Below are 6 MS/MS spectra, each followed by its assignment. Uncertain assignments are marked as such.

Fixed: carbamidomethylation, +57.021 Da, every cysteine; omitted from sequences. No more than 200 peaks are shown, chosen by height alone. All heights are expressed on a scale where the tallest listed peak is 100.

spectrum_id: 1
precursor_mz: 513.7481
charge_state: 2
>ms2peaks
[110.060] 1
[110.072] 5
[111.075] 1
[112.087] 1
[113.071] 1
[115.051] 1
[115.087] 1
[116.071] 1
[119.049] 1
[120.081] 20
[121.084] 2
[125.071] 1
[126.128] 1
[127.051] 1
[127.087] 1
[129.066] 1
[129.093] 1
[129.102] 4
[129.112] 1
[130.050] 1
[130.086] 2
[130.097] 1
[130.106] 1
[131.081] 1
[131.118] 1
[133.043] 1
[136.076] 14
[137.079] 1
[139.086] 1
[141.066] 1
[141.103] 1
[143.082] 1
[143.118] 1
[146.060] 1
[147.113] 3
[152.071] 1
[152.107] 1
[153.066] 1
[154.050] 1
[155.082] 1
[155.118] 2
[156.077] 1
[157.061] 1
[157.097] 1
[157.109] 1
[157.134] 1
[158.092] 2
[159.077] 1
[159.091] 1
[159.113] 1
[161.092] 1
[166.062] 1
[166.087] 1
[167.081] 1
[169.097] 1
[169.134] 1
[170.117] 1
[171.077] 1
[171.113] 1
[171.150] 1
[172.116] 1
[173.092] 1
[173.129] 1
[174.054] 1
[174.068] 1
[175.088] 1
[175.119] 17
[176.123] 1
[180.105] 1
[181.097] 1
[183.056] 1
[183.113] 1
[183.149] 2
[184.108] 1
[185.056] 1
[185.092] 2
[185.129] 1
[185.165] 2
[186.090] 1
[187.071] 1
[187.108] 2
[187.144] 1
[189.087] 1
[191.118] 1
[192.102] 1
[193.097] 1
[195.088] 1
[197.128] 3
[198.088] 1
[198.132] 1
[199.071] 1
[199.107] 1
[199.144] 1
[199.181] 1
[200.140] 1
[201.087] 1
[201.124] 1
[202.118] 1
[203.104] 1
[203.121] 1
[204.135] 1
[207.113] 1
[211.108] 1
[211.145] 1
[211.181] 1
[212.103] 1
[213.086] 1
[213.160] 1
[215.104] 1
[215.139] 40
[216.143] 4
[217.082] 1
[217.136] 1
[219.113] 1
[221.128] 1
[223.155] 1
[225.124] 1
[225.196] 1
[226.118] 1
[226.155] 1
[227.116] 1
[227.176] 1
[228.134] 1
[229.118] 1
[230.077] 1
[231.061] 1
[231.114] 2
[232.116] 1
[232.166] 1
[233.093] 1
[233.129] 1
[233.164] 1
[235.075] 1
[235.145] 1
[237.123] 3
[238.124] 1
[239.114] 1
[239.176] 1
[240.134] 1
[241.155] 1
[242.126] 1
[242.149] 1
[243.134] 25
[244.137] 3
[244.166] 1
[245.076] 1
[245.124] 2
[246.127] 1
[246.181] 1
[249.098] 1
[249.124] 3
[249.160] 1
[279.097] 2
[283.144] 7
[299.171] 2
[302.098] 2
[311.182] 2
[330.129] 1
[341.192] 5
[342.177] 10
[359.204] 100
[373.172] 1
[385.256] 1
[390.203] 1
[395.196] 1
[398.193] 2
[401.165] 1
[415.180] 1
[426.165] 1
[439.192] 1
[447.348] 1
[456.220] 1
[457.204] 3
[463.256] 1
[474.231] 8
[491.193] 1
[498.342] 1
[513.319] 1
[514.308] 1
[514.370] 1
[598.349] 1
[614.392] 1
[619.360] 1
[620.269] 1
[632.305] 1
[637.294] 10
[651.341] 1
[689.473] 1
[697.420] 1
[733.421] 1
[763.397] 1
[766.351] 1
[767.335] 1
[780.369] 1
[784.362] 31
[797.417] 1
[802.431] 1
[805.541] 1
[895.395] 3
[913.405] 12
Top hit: IEFYDPSR [very strong]
Error: -0.2 ppm
Matched intensity: 74%
Cleavages seen: 6 of 7
Order not shown by the fragments: P6-S7
Assigned peaks:
y1	175.119
y3	359.204
y4	474.231
y5	637.294
y6	784.362
y7	913.405
y7 2+	457.204
b2	243.134
b3	390.203
y1-H2O	157.109
y1-NH3	158.092
y2-NH3	245.124
y3-H2O	341.192
y3-NH3	342.177
y4-H2O	456.220
y5-NH3	620.269
y6-H2O	766.351
y6-NH3	767.335
y7-H2O	895.395
b2-H2O	225.124
a2	215.139
int(PS-CO)	157.097
int(PS-H2O)	167.081
int(PS)	185.092
int(DP)	213.086
int(YD)	279.097
int(FYD)	426.165
R-NH3 immonium	112.087
F immonium	120.081
R immonium	129.112
Y immonium	136.076
F immonium M+1	121.084
Y immonium M+1	137.079
y1 M+1	176.123
a2 M+1	216.143
b2 M+1	244.137
y2-NH3 M+1	246.127

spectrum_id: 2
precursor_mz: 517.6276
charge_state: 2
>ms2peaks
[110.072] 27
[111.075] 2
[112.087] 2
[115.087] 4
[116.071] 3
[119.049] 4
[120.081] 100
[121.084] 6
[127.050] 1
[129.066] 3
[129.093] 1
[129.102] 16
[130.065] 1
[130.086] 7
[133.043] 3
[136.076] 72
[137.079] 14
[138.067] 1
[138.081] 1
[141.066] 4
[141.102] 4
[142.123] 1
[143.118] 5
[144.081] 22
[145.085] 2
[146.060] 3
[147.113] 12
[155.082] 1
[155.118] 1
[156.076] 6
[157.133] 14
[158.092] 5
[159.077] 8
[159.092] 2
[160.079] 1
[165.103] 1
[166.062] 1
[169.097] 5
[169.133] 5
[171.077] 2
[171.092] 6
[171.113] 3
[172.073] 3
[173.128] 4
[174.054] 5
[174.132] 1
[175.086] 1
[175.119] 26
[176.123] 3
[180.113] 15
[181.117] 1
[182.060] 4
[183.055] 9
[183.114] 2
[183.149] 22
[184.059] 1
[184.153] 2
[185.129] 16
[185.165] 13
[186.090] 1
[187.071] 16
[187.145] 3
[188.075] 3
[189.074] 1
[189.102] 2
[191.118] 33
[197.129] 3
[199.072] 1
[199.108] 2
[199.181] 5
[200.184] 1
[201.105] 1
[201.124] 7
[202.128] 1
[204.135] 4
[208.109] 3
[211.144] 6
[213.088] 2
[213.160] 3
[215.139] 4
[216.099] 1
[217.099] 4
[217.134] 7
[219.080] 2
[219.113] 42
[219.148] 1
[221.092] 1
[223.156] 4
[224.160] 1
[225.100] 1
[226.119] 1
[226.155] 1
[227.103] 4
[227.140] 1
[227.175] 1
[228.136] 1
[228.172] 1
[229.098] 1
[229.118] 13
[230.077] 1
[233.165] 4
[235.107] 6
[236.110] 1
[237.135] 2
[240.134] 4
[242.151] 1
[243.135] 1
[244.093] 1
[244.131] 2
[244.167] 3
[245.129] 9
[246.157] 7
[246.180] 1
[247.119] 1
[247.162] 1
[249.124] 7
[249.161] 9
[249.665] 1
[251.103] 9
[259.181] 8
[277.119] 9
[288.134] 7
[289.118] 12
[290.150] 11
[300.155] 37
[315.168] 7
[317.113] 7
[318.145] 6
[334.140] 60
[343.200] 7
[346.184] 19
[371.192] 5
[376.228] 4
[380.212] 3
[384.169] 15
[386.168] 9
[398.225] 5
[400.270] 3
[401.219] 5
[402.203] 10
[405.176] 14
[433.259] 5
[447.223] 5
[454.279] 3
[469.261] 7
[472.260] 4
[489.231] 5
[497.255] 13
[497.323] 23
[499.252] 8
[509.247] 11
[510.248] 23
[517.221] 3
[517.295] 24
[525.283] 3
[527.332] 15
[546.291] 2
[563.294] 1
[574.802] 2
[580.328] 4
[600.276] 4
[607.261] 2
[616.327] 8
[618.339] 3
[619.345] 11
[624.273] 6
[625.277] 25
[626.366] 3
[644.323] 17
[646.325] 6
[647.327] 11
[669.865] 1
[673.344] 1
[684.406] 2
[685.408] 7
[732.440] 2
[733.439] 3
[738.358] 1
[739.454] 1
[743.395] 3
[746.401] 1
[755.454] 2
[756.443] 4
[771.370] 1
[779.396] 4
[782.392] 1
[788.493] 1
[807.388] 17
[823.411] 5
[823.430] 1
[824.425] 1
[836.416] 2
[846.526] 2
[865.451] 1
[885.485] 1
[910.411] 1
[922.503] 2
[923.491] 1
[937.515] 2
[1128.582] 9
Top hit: unassigned

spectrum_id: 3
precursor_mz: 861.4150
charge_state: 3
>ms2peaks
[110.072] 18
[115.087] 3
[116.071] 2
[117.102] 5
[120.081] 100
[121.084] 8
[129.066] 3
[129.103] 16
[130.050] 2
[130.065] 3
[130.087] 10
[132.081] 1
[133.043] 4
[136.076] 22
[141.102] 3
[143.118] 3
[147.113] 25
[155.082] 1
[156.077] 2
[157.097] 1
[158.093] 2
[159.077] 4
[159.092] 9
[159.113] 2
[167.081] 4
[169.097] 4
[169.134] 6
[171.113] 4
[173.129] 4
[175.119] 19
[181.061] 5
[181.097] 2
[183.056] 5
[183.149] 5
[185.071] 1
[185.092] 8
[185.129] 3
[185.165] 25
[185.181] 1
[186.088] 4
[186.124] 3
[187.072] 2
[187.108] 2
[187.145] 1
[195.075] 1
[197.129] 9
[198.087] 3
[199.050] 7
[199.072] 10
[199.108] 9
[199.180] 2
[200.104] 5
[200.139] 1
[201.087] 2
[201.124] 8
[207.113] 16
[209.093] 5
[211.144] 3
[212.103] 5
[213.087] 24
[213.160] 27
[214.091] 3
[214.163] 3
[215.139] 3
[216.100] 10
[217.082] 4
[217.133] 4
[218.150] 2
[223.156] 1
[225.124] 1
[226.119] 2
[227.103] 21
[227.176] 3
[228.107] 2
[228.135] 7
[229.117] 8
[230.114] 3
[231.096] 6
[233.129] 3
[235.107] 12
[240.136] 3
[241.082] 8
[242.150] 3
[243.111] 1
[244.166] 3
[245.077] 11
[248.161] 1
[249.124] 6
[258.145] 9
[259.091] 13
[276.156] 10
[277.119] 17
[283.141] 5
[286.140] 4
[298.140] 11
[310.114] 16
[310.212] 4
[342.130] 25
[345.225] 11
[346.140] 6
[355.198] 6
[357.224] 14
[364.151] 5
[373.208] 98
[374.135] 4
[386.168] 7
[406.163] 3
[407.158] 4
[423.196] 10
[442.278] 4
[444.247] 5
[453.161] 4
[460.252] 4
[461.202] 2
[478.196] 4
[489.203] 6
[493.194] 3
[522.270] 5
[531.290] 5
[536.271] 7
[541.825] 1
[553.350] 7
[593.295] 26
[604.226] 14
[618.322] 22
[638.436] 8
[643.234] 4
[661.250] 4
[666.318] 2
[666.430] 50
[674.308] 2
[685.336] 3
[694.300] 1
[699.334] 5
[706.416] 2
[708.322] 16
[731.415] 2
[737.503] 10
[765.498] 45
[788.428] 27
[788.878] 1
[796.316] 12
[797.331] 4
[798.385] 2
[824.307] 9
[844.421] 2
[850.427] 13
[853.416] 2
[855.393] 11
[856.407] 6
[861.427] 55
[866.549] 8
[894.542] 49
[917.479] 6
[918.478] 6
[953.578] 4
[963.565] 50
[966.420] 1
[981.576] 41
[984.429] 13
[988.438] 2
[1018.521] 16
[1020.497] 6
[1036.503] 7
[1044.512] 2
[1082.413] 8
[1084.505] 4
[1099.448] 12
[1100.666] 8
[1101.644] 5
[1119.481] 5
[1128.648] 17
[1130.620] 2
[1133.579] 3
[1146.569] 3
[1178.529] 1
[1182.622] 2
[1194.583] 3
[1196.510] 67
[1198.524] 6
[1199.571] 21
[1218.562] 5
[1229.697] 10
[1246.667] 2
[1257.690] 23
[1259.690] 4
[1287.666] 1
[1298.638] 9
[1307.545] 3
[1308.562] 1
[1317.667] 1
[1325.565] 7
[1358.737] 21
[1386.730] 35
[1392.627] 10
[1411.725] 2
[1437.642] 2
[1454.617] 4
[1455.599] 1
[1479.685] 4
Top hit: no peptide assigned

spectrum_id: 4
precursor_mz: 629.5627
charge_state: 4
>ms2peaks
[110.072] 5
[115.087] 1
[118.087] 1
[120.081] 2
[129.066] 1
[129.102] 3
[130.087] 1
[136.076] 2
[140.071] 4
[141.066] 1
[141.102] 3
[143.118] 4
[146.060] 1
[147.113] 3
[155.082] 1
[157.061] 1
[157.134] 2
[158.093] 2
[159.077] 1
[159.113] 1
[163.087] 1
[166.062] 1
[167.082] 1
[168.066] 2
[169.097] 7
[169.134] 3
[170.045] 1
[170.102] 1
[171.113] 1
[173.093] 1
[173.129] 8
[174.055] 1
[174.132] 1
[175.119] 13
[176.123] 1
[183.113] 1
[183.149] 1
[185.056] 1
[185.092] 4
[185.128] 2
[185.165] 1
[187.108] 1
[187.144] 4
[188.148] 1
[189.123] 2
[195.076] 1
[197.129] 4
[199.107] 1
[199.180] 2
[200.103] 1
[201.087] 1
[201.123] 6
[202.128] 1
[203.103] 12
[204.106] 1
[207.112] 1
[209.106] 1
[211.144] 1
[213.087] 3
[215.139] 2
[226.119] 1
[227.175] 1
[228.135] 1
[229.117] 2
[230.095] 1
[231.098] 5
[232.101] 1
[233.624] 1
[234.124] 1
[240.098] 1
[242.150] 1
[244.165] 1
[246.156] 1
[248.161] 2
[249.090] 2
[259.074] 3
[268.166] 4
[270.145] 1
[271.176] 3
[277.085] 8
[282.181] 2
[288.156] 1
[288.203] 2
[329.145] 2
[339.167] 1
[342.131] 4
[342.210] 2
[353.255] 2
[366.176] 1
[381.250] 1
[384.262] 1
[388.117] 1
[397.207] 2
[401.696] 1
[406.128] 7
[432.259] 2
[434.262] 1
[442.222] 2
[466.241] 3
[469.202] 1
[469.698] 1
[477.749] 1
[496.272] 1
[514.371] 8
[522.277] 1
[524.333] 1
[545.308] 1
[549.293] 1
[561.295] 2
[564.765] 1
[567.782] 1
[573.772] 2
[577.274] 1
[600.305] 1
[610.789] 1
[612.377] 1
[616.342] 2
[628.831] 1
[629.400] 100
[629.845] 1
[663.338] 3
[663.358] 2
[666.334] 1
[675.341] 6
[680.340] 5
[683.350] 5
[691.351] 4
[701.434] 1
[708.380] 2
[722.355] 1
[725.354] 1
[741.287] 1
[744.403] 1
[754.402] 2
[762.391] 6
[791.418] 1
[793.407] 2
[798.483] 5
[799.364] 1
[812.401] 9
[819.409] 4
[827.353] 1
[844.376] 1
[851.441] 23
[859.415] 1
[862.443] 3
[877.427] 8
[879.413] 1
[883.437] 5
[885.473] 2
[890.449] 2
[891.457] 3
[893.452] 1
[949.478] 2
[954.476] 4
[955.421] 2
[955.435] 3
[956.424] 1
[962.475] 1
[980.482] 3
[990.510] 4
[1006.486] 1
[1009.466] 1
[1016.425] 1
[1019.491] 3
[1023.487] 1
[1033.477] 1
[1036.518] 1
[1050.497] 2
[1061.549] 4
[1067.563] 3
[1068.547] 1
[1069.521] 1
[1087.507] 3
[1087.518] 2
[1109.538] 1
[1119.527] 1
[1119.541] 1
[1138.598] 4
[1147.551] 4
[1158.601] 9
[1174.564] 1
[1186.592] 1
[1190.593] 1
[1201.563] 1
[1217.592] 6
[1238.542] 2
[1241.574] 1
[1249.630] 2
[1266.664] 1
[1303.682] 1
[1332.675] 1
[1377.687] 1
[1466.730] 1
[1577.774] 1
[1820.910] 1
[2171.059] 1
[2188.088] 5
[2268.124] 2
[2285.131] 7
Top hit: TEPPRDPQQAEQALAAHNESVAR [very strong]
Error: +0.2 ppm
Matched intensity: 22%
Cleavages seen: 14 of 22
Order not shown by the fragments: T1-E2, P4-Q9, A10-E11, S20-V21
Assigned peaks:
y1	175.119
y2	246.156
y4	432.259
y5	561.295
y6	675.341
y7	812.401
y8	883.437
y8 2+	442.222
y9	954.476
y10	1067.563
y11	1138.598
y12	1266.664
y14	1466.730
y20	2188.088
y21	2285.131
y21 3+	762.391
b2	231.098
y1-NH3	158.093
y12-NH3	1249.630
y13-H2O	1377.687
y14-NH3 2+	725.354
y15-NH3	1577.774
y20-NH3	2171.059
y21-NH3	2268.124
b2-H2O	213.087
b19-H2O 2+	1033.477
a2	203.103
int(QAE)	329.145
int(PPRD)	466.241
int(DPQQ)	469.202
int(PPRDPQ)	691.351
int(PRDPQQ)	722.355
H immonium	110.072
y1 M+1	176.123
a2 M+1	204.106
b2 M+1	232.101

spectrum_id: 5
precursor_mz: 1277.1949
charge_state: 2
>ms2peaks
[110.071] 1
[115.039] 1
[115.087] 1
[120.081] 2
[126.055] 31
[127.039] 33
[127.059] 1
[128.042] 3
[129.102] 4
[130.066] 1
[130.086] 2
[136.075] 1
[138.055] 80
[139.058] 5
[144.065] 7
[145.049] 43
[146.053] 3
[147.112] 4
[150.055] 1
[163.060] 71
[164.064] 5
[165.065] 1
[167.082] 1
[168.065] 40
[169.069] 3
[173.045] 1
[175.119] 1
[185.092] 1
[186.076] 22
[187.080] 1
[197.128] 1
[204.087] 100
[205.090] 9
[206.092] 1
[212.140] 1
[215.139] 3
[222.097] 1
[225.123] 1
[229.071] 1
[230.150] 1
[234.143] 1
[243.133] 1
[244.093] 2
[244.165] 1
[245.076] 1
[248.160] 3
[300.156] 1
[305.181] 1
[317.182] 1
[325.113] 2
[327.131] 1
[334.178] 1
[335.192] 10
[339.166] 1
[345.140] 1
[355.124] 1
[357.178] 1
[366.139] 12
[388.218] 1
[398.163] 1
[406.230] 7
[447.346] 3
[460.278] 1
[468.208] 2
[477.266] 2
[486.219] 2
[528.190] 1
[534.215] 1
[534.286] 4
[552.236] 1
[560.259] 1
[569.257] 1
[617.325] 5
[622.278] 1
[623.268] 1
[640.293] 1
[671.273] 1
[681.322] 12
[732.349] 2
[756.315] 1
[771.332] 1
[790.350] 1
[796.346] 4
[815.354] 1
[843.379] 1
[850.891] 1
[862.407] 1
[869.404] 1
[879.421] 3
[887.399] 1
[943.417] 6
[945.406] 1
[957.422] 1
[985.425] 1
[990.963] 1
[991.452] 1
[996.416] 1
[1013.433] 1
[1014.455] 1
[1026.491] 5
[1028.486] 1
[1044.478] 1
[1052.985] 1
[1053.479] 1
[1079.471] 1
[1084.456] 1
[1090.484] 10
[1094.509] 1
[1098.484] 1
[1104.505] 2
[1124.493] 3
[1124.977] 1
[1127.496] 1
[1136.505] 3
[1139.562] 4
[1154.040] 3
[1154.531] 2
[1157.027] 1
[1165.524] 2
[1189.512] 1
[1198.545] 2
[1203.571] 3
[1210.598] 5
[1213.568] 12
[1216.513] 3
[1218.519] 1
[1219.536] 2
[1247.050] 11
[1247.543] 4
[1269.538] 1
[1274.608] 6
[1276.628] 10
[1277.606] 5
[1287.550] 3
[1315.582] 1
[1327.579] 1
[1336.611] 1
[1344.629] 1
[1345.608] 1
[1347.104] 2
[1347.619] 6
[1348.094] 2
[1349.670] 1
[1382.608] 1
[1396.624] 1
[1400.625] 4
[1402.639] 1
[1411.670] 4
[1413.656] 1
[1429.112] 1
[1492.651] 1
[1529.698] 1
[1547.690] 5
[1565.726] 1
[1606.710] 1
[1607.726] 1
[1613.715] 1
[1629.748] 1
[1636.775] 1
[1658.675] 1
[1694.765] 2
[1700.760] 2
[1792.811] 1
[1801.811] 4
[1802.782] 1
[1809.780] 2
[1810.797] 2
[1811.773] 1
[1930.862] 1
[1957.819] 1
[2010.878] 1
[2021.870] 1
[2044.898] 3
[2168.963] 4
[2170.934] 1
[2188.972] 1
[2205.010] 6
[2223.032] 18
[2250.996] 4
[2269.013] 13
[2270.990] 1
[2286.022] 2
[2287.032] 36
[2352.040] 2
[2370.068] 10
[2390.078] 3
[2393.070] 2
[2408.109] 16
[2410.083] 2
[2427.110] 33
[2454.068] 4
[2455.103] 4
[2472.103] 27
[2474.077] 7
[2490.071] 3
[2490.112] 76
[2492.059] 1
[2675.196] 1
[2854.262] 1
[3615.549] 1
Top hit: none found

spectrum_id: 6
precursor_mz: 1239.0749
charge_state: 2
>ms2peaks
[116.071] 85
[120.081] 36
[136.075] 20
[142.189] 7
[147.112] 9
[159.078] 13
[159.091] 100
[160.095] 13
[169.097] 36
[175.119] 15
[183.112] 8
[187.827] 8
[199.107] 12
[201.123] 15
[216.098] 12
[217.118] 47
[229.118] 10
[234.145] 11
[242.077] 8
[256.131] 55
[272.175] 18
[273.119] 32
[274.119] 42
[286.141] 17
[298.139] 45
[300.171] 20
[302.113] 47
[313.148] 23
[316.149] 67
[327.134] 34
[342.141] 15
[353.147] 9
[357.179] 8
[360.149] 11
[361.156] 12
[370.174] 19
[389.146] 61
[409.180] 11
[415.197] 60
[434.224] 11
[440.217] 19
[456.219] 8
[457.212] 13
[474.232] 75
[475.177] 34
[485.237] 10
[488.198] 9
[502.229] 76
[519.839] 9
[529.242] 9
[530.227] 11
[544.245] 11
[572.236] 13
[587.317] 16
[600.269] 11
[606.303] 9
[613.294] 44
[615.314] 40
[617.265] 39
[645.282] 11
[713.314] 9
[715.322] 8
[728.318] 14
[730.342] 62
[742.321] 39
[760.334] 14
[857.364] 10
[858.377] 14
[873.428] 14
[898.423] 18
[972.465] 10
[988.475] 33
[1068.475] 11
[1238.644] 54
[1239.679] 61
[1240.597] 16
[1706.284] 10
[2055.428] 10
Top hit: unassigned

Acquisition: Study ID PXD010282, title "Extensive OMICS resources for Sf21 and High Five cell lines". The study's record names Spodoptera frugiperda and Trichoplusia ni. Proteins were cut into peptides with trypsin. Fragment m/z values are singly charged equivalents where a charge could be assigned, and as recorded otherwise.